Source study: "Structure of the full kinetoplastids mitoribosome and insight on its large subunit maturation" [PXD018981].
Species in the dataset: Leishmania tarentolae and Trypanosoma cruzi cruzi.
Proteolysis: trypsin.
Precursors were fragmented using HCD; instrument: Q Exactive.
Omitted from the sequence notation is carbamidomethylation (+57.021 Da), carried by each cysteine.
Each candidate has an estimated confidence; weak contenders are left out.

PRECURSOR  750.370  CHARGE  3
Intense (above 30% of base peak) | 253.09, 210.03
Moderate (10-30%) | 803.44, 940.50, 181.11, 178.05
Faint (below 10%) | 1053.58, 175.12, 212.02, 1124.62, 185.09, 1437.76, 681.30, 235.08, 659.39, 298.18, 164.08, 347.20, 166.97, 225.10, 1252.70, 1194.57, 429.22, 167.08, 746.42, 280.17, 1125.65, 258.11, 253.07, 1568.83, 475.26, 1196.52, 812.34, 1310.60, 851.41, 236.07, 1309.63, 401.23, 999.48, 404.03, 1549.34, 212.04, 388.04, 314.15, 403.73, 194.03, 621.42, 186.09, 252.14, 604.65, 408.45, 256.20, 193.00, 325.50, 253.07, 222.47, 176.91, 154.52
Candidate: HDPSLMMGQQALHGSALQATR
Match confidence: 99%
PTMs: none
Bonds covered: 12 of 20
Species: Leishmania tarentolae
Measured neutral mass: 2248.088 Da
Stretches of unproven order: H1-D2, P3-M6, G8-Q10, A16-L17, A19-T20
Fragment ions: y1 = 175.12; y3 = 347.20; y4 = 475.26; y6 = 659.39; y7 = 746.42; y8 = 803.44; y9 = 940.50; y10 = 1053.58; y11 = 1124.62; y14 = 1437.76; b2 = 253.09; b6 = 681.30; b7 = 812.34; b11 = 1196.52; b2-H2O = 235.08; a2 = 225.10; int PS-H2O = 167.08; int PS = 185.09; int GQ = 186.09; int PSL-H2O = 280.17; int PSL = 298.18; int GQQ = 314.15; int PSLM = 429.22